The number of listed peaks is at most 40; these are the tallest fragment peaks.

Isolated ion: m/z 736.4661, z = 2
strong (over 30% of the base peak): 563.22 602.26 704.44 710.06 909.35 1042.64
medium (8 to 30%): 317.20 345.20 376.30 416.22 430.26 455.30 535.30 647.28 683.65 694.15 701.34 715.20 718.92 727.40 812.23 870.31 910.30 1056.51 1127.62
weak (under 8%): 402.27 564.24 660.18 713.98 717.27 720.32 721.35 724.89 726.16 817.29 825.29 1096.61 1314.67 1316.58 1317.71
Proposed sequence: (+229.16)-SIPQAVASLK(+229.16) (confidence 99%)
Precursor mass error: +0.1 ppm
Explained intensity: 21%
Bonds covered: 4 of 9
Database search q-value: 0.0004
Protein match: 1-phosphatidylinositol 3-phosphate 5-kinase (Pikfyve, Q9Z1T6)
Stretches of unproven order: P3-V6, A7-L9
Peak labels: y8 = 1042.64 | precursor-H2O^2+ = 727.40 | b2 = 430.26 | y1 = 376.30 | b1 = 317.20 | y4 = 647.28 | b9 = 1096.61 | a2 = 402.27

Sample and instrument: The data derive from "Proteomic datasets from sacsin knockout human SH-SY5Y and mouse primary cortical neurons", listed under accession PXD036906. The sample was prepared from Mus musculus. The proteins underwent trypsin digestion. Fragmentation = CID. The fragment scans are low resolution (about ±0.5 m/z).